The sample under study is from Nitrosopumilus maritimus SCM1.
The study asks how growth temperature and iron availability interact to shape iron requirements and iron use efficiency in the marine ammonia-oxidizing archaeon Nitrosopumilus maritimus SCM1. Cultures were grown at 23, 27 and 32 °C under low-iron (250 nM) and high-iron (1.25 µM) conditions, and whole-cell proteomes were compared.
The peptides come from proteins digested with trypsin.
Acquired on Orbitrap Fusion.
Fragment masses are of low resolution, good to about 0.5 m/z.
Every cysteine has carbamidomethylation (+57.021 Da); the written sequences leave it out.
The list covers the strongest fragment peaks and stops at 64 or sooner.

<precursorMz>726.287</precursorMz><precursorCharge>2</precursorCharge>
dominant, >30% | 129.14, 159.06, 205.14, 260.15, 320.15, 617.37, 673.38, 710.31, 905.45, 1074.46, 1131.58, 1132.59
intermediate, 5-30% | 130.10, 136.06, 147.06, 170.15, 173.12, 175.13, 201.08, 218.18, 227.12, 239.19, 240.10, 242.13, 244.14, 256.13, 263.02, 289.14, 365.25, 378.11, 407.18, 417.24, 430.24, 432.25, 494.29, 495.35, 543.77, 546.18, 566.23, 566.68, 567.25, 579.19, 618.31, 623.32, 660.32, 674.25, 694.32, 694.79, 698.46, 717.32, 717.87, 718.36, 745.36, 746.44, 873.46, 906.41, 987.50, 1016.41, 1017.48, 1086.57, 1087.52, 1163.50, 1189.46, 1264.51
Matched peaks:
147.06	y1
365.25	y3
494.29	y4
623.32	y5
710.31	y6
873.46	y7
987.50	y8
1074.46	y9
1189.46	y10
263.02	b2
378.11	b3
579.19	b5
129.14	y1-H2O
717.32	precursor-H2O²⁺
136.06	immonium Y
Top hit: M[+15.9949]DDSNYSEEAFK
Reliability: 98%
Alternative assignments: none found
Formula: C60H86N14O26S
Theoretical neutral mass: 1450.5558 Da
Share of listed intensity explained: 23%
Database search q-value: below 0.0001
Precursor neutral mass: 1450.559 Da
Order taken from the database: M1-D2, A10-F11